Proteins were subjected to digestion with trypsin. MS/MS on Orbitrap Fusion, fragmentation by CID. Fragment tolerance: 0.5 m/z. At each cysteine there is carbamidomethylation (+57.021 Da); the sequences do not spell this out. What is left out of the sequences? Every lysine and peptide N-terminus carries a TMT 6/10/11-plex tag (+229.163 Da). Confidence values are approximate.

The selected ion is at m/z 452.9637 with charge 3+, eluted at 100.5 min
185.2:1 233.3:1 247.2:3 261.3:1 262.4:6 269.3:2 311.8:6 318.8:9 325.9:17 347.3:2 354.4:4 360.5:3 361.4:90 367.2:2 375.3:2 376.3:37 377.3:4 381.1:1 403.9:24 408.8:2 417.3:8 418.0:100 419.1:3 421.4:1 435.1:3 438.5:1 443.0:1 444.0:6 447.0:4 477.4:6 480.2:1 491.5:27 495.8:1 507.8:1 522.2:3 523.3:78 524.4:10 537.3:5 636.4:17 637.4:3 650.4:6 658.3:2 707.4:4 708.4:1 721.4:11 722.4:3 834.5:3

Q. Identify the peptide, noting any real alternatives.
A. HLGLALFK - near certain, 99%

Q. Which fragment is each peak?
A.
* 376.3 = y1+
* 523.3 = y2+
* 636.4 = y3+
* 318.8 = y3++
* 707.4 = y4+
* 354.4 = y4++
* 367.2 = b1+
* 537.3 = b3+
* 269.3 = b3++
* 650.4 = b4+
* 325.9 = b4++
* 721.4 = b5+
* 361.4 = b5++
* 834.5 = b6+
* 418.0 = b6++
* 491.5 = b7++
* 377.3 = y1+ 13C
* 524.4 = y2+ 13C
* 637.4 = y3+ 13C
* 708.4 = y4+ 13C
* 722.4 = b5+ 13C

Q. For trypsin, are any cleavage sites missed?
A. No.

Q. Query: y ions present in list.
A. y1, y2, y3 and y4.